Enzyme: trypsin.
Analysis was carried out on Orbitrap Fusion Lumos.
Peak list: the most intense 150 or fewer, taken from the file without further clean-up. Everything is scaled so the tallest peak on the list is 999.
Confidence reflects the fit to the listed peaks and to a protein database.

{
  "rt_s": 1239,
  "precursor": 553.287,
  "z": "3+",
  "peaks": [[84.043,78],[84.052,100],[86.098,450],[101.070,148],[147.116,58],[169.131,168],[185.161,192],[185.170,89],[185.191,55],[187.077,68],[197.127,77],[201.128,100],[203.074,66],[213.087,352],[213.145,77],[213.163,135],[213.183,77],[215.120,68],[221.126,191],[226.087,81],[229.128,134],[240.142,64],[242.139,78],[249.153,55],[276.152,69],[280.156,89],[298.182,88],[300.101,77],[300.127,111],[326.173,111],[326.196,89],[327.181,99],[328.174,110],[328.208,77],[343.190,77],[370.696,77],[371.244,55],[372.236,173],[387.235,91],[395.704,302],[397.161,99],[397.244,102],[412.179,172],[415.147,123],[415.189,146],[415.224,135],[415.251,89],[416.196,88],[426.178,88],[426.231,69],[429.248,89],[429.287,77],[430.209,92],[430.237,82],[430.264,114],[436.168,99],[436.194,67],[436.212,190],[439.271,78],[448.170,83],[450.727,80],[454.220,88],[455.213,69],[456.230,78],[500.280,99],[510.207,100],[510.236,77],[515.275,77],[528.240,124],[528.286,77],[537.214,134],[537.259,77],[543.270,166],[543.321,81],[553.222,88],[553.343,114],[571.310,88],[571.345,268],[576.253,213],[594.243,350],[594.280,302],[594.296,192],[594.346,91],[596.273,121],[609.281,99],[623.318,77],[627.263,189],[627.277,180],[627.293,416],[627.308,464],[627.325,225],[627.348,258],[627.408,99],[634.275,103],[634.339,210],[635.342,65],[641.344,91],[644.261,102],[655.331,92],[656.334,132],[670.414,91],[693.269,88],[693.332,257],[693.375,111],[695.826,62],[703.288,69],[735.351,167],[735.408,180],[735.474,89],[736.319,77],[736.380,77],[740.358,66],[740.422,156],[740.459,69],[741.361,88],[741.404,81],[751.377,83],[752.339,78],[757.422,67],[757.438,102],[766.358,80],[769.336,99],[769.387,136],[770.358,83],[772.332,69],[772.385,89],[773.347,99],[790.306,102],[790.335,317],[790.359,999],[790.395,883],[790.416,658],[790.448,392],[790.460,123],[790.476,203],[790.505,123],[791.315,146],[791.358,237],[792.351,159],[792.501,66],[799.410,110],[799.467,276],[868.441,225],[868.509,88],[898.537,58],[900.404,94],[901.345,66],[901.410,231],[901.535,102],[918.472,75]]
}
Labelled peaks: [(147.116, "y1"), (276.152, "y2"), (436.194, "y3"), (537.214, "y4"), (594.243, "y5"), (693.332, "y6"), (790.359, "y7"), (395.704, "y7(2+)"), (213.163, "b2"), (328.174, "b3"), (415.224, "b4"), (627.293, "b6"), (740.358, "b7"), (868.441, "b8"), (576.253, "y5-H2O"), (772.385, "y7-H2O"), (773.347, "y7-NH3"), (900.404, "y8-H2O"), (901.410, "y8-NH3"), (450.727, "y8-H2O(2+)"), (609.281, "b6-H2O"), (185.161, "a2"), (326.173, "int(PDI)"), (415.147, "int(DSPD)"), (644.261, "int(PVGTC[Carbamidomethyl]E)"), (84.043, "imm(E-H2O)"), (86.098, "imm(L/I)"), (101.070, "imm(Q)")]
Top hit: LVDSPDIQPVGTC[Carbamidomethyl]EK
Confidence: confident, 99%
Formula: C70H116N18O26S
Calculated monoisotopic mass: 1656.8029 Da
Share of listed intensity explained: 26%
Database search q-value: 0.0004
Stretches of unproven order: L1-V2, P5-D6